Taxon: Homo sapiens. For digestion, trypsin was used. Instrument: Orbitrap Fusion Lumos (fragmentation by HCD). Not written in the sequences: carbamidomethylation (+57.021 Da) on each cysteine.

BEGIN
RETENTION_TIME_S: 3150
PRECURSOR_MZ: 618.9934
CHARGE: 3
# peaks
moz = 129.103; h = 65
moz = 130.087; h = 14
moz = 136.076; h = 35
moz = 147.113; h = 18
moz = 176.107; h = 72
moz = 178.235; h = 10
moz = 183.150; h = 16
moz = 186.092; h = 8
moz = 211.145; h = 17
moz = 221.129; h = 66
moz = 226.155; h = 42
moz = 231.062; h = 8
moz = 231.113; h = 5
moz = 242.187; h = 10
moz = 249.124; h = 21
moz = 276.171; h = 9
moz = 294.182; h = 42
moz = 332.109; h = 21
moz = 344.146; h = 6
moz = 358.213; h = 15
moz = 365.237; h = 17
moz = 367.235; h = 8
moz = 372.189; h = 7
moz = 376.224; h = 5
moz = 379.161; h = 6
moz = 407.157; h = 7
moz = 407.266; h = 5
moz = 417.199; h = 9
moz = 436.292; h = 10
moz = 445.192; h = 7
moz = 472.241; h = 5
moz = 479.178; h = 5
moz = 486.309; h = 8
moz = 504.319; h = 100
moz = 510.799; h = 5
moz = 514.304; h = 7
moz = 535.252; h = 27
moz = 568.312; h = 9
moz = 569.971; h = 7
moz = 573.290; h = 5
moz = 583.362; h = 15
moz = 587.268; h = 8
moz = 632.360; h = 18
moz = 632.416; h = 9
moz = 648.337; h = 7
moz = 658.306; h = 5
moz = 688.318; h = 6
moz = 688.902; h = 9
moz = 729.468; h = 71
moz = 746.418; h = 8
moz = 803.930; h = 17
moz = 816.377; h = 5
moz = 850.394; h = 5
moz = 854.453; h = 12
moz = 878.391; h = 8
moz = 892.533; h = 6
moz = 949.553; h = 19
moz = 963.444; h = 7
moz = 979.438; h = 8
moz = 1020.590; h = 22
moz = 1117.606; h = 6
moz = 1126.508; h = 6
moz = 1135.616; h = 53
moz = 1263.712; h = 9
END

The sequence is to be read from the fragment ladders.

With a charge of 3+, the precursor at m/z 618.9934 amounts to 1853.958 Da as a neutral molecule.

y ions, from the C-terminus, starting at water plus a proton (19.018):
y1 147.113: +128.095 = K
y2 294.182: +147.069 = F
y3 407.266: +113.084 = L/I
y4 504.319: +97.053 = P
y5 632.416: +128.097 = K
y6 729.468: +97.052 = P
y7 892.533: +163.065 = Y
y8 949.553: +57.020 = G
y9 1020.590: +71.037 = A
y10 1135.616: +115.026 = D
y11 1263.712: +128.096 = K
End of the y ladder to MH+: 591.25 = a gap, not read here

In the b series, reading runs from the N-terminus and begins at a proton (1.007):
b2 249.124: +248.117 = a mass that would fit F + T
b4 479.178: +230.054 = tentatively D + D
b? 963.444: +484.266 = a gap, not read here
b? 1126.508: +163.064 = Y

Given the precursor mass, the b ion at 479.178 and the y ion at 1263.712 break bonds that are 113.08 apart: L/I

From these steps alone: [248.117 Da][230.054 Da]LKDAGYPKPLFK. Each L may be isoleucine.

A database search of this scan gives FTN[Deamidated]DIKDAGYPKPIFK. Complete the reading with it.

Gap 248.117 -> FT (248.116)
Gap 230.054 -> N[Deamidated]D (230.054)
Its calculated mass is 1853.956 Da, and the precursor gives 1853.958.

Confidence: 99%
Ion assignments:
* 129.103 = y1-H2O
* 130.087 = y1-NH3
* 136.076 = Y immonium
* 147.113 = y1
* 183.150 = internal PI-CO
* 211.145 = internal PI
* 221.129 = a2
* 226.155 = internal PK
* 231.062 = internal N[Deamidated]D
* 231.113 = b2-H2O
* 242.187 = internal IK
* 249.124 = b2
* 276.171 = y2-H2O
* 294.182 = y2
* 332.109 = internal TN[Deamidated]D
* 344.146 = internal N[Deamidated]DI
* 358.213 = internal PIF
* 365.237 = y6++
* 372.189 = internal KDAG
* 407.157 = internal DAGY
* 407.266 = y3
* 436.292 = internal PKPI
* 445.192 = internal TN[Deamidated]DI
* 472.241 = internal N[Deamidated]DIK
* 479.178 = b4
* 486.309 = y4-H2O
* 504.319 = y4
* 510.799 = y9++
* 568.312 = y10++
* 569.971 = y15+++
* 583.362 = internal PKPIF
* 632.360 = y11++
* 632.416 = y5
* 688.902 = y12++
* 729.468 = y6
* 746.418 = y13++
* 803.930 = y14++
* 854.453 = y15++
* 892.533 = y7
* 949.553 = y8
* 963.444 = b9
* 1020.590 = y9
* 1117.606 = y10-H2O
* 1126.508 = b10
* 1135.616 = y10
* 1263.712 = y11